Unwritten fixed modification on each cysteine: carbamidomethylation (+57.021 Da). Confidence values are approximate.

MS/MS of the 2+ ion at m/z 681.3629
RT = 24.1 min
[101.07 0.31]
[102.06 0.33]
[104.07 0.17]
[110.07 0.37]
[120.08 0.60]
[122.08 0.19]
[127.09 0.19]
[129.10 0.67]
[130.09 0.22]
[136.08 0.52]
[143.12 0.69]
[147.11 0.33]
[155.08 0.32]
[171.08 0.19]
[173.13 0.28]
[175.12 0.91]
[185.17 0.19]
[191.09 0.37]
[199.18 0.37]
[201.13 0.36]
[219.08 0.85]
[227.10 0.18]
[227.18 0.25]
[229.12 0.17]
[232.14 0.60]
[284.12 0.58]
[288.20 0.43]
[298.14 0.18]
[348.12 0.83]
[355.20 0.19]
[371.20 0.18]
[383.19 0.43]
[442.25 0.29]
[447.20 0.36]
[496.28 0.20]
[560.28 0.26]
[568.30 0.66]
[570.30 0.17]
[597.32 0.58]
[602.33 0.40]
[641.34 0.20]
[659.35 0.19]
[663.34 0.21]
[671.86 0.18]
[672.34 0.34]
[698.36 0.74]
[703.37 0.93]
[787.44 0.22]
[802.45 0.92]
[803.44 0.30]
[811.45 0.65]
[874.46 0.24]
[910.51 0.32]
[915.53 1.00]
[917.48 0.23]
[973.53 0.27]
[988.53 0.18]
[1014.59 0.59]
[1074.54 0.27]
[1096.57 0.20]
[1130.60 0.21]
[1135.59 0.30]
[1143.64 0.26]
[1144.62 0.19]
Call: M(ox)AEVLVTGEQLR - secure, 99%
Precursor error: +6.7 ppm; Explained intensity: 46%; Bond coverage: 8 of 11; From protein: DEP domain-containing mTOR-interacting protein (DEPTOR, Q8TB45); Protein's organism: Homo sapiens; Precursor neutral mass: 1360.711 Da; Order not shown by the fragments: M1-A2, G8-Q10
What each peak is: imm. Q (101.07), imm. E (102.06), b2-CH4SO (155.08), y1 (175.12), a2 (191.09), b2 (219.08), b3-CH4SO (284.12), y2 (288.20), b3 (348.12), internal-EQL (371.20), b4-CH4SO (383.19), b4 (447.20), b5-CH4SO (496.28), b5 (560.28), y5 (602.33), b6-H2O (641.34), b6 (659.35), parent-H2O++ (672.34), y6 (703.37), y7 (802.45), y8 (915.53), y9 (1014.59), y10 (1143.64)

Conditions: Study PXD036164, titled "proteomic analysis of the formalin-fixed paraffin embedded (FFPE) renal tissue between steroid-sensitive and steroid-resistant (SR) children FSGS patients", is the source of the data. Biological source: Homo sapiens. Peptides were produced with trypsin as the protease. The peptide ions were fragmented by HCD; the mass spectrometer was Q Exactive HF.